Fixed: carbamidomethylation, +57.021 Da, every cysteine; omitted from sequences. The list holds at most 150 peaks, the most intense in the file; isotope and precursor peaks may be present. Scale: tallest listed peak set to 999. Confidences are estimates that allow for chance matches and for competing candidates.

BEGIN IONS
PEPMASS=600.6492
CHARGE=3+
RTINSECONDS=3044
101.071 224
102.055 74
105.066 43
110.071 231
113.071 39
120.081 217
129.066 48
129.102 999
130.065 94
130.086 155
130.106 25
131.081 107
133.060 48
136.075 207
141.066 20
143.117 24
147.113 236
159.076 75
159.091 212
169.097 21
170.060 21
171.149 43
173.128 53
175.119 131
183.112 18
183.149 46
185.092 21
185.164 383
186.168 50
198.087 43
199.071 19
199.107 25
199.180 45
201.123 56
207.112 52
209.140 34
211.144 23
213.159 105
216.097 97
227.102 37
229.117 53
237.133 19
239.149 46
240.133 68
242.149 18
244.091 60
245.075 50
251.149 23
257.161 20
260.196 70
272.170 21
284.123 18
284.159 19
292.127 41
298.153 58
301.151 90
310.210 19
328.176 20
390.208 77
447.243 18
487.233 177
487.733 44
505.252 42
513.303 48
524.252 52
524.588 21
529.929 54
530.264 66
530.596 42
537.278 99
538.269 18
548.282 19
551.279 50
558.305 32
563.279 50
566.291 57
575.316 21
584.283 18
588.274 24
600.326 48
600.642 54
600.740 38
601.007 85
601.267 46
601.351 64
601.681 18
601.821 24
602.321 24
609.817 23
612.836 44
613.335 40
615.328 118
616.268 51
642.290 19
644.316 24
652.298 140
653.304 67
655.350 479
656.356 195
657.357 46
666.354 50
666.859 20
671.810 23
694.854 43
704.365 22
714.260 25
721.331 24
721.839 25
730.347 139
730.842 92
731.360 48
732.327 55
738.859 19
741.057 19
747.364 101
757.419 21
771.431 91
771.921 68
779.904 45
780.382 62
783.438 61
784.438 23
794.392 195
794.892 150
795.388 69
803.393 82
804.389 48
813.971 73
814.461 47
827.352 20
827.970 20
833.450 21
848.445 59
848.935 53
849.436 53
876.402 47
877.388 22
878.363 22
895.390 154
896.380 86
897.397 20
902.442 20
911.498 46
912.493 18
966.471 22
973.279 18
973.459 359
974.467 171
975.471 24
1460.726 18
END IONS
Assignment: LVKGDWKPEGDEWLK, 0.99
PTMs: none; Precursor error: +0.2 ppm; Share of listed intensity explained: 40%; Bond coverage: 10 of 14; Protein: Trimeric intracellular cation channel type B (TMEM38B, Q9NVV0); Location: 164-178; Neutral mass: 1798.926 Da; Order taken from the database: L1-V2, G4-D5, G10-D11, E12-W13
Peak identities:
* 147.113 = y1 +K
* 260.196 = y2 +L
* 575.316 = y4 +EW
* 747.364 = y6 +GD
* 876.402 = y7 +E
* 973.459 = y8 +P
* 487.233 = y8²⁺
* 551.279 = y9²⁺ +K
* 644.316 = y10²⁺ +W
* 730.347 = y12²⁺ +GD
* 794.392 = y13²⁺ +K
* 529.929 = y13³⁺
* 213.159 = b2 +LV
* 513.303 = b5 +KGD
* 129.102 = y1-H2O
* 130.086 = y1-NH3
* 185.164 = a2
* 600.642 = p³⁺
* 284.123 = int(PEG)
* 301.151 = int(KGD)
* 102.055 = imm(E)
* 159.091 = imm(W)
* 130.106 = y1-H2O M+1
* 186.168 = a2 M+1
* 487.733 = y8²⁺ M+1
* 530.264 = y13³⁺ M+1
* 530.596 = y13³⁺ M+2
* 730.842 = y12²⁺ M+1
* 794.892 = y13²⁺ M+1
* 795.388 = y13²⁺ M+2
* 974.467 = y8 M+1
* 975.471 = y8 M+2

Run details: The material is from Homo sapiens. Sample details: material: ejaculated spermatozoa. Protease: trypsin. Fragmentation type: HCD.